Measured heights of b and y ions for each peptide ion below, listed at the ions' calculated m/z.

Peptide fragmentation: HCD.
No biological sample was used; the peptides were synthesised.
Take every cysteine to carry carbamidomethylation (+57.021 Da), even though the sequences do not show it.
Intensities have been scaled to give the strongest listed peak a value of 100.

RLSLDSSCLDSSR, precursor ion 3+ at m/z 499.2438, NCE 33
175.12(16) [y1] 262.15(5) [y2] 270.19(5) [b2] 289.15(3) [y5++] 293.17(4) [b5++] 336.69(4) [b6++]
349.18(53) [y3] 357.22(10) [b3] 369.17(8) [y6++] 380.20(1) [b7++] 464.21(100) [y4] 470.31(19) [b4]
577.29(71) [y5] 585.34(53) [b5] 672.37(23) [b6] 737.32(31) [y6] 759.40(19) [b7] 824.36(6) [y7]
919.43(12) [b8]

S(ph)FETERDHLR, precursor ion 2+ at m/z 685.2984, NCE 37
175.12(74) [y1] 288.20(12) [y2] 348.70(15) [y5++] 425.26(100) [y3] 463.74(19) [y7++] 528.27(6) [y8++]
540.29(10) [y4] 601.80(47) [y9++]

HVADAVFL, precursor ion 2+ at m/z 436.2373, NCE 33
132.10(49) [y1] 237.13(49) [b2] 279.17(42) [y2] 308.17(13) [b3] 423.20(26) [b4] 494.24(100) [b5]
593.30(62) [b6] 740.37(7) [b7]

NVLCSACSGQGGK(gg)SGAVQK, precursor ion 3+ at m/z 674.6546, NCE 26
147.11(5) [y1] 214.12(39) [b2] 275.17(5) [y2] 327.20(13) [b3] 473.26(3) [y9++] 502.30(6) [y5]
589.33(6) [y6] 689.33(8) [y13++] 724.85(11) [y14++] 768.37(41) [y15++] 848.38(72) [y16++] 904.92(100) [y17++]
945.51(11) [y9] 954.46(3) [y18++] 1130.59(8) [y11] 1217.62(5) [y12]

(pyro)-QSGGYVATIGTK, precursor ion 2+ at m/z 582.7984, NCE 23
147.11(4) [y1] 248.16(3) [y2] 305.18(17) [y3] 313.11(17) [b4] 345.21(2) [y7++] 418.27(9) [y4]
426.74(5) [y8++] 476.18(58) [b5] 483.77(2) [y10++] 519.31(20) [y5] 575.25(31) [b6] 590.35(100) [y6]
646.28(8) [b7] 689.42(76) [y7] 747.33(2) [b8] 852.48(8) [y8] 1018.48(1) [b11]

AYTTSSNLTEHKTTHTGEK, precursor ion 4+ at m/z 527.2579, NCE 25
147.11(7) [y1] 235.11(34) [b2] 336.16(11) [b3] 346.85(4) [y9+++] 389.86(4) [y10+++] 423.55(3) [y11+++]
434.22(4) [y4] 499.25(5) [y13+++] 519.77(7) [y9++] 528.27(8) [y14+++] 557.28(28) [y15+++] 584.29(5) [y10++]
590.96(38) [y16+++] 624.64(93) [y17+++] 634.82(22) [y11++] 667.32(3) [b12++] 679.00(4) [y18+++] 691.36(5) [y12++]
748.38(8) [y13++] 791.89(27) [y14++] 835.41(100) [y15++] 885.93(14) [y16++] 1669.81(3) [y15]

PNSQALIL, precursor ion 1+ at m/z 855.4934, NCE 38
212.10(100) [b2] 299.14(82) [b3] 427.19(45) [b4] 498.23(50) [b5] 611.31(16) [b6]

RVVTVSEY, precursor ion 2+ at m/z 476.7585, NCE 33
182.08(100) [y1] 256.18(2) [b2] 311.12(2) [y2] 321.70(2) [b6++] 355.25(13) [b3] 398.16(2) [y3]
456.29(33) [b4] 555.36(45) [b5] 642.39(43) [b6] 771.44(78) [b7]

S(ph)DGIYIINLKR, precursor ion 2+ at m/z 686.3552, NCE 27
175.12(10) [y1] 283.03(4) [b2] 303.21(3) [y2] 340.05(9) [b3] 416.30(4) [y3] 453.14(9) [b4]
460.29(20) [y7++] 516.83(8) [y8++] 530.34(22) [y4] 545.34(28) [y9++] 602.86(5) [y10++] 616.20(4) [b5]
643.42(45) [y5] 756.51(40) [y6] 919.57(100) [y7] 1032.66(7) [y8] 1089.68(3) [y9]

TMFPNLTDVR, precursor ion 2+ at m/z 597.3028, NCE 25
175.12(2) [y1] 233.10(69) [b2] 274.19(22) [y2] 380.16(21) [b3] 389.21(2) [y3] 407.72(43) [y7++]
481.26(81) [y8++] 490.26(6) [y4] 603.35(3) [y5] 704.34(1) [b6] 717.39(6) [y6] 814.44(100) [y7]
961.51(33) [y8]

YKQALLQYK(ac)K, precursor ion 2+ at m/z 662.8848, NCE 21
147.11(15) [y1] 292.17(64) [b2] 317.22(10) [y2] 420.22(25) [b3] 480.28(19) [y3] 491.26(12) [b4]
517.31(3) [y8++] 581.35(19) [y9++] 589.83(6) [b9++] 604.35(22) [b5] 608.34(30) [y4] 717.43(18) [b6]
721.42(41) [y5] 834.51(26) [y6] 845.49(10) [b7] 905.55(52) [y7] 1008.55(5) [b8] 1033.60(100) [y8]
1178.66(14) [b9]